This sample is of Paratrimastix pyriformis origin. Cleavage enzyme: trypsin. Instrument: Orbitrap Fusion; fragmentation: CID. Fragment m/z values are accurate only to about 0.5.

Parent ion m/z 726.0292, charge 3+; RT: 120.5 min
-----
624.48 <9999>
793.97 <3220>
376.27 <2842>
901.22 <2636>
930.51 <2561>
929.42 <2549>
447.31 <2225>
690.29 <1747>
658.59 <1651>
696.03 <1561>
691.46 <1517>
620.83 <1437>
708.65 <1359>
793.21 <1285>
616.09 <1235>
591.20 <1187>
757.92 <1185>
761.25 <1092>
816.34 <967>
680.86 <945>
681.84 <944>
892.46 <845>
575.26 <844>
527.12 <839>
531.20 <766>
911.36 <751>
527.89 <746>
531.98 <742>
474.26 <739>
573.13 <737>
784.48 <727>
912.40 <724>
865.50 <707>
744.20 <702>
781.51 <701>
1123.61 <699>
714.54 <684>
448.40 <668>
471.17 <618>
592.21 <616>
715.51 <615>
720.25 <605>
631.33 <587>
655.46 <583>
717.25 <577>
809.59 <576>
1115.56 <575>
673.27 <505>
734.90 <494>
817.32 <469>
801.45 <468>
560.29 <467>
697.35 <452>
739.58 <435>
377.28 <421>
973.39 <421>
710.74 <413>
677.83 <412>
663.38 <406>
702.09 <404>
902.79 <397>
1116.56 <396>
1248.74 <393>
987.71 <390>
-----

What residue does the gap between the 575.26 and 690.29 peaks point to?
Delta = 115.03; match: aspartate (D) (residue mass 115.03).

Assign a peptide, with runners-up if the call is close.
- TIDTC(cam)PQIWNWADQAK(tmt) (99%)

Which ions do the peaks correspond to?
376.27 -> y1+, 377.28 -> y1+ iso1, 447.31 -> y2+, 448.40 -> y2+ iso1, 474.26 -> y6++, 575.26 -> y3+, 591.20 -> b5+, 592.21 -> b5+ iso1, 624.48 -> y8++, 680.86 -> y9++, 690.29 -> y4+, 708.65 -> b11++, 801.45 -> b13++, 816.34 -> b7+, 817.32 -> b7+ iso1, 901.22 -> b15++, 911.36 -> b8-H2O+, 929.42 -> b8+, 930.51 -> y6-NH3+, 1115.56 -> b9+, 1116.56 -> b9+ iso1

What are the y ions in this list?
y1, y2, y3, y4, y6, y8 and y9.

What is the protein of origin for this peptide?
Phosphoserine aminotransferase (PAPYR_1542, A0ABQ8URU9), residues 224 to 239.

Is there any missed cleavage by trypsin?
No missed cleavages.